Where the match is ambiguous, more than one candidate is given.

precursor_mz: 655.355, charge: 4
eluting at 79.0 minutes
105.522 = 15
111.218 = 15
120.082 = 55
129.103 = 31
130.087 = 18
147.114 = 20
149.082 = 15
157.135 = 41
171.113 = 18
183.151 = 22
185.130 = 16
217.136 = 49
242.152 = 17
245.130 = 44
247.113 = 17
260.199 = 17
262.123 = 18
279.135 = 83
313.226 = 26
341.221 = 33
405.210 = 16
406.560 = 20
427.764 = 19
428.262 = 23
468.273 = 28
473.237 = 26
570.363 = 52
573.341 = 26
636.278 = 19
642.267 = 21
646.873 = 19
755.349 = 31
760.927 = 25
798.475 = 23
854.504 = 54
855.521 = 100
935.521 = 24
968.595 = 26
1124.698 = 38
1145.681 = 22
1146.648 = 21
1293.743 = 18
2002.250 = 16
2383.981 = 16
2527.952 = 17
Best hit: GSNVM(ox)HIVPFVEFPLHLDPNVLK
ID confidence: fairly high, 90%
Alternative assignments: none in contention
Theoretical neutral mass: 2617.3727 Da
Cleavages seen: 10 of 22
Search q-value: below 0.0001
Source protein: Genetic interactor of prohibitins 3, mitochondrial (GEP3, Q08622)
Protein positions: 126-148
Organism: Saccharomyces cerevisiae
Observed mass: 2617.391 Da
Residues whose order the peaks leave open: G1-H6, V8-F10, V11-E12, P14-L15, L17-D18, P19-V21
Annotation: immonium F 120.082, y1-H2O 129.103, y1-NH3 130.087, y1 147.114, y2 260.199, y8++ 468.273, y5 570.363, y10++ 573.341, b6 642.267, y11++ 646.873, b7 755.349, y13++ 760.927, y7 798.475, y8 935.521, y10 1145.681

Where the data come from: The biological material was derived from Saccharomyces cerevisiae. Experimental condition: material: mitochondria; genotype: wild type; method: Orbitrap Exploris 480, DDA positive mode. Proteolytic enzyme: trypsin. Fragmentation | HCD.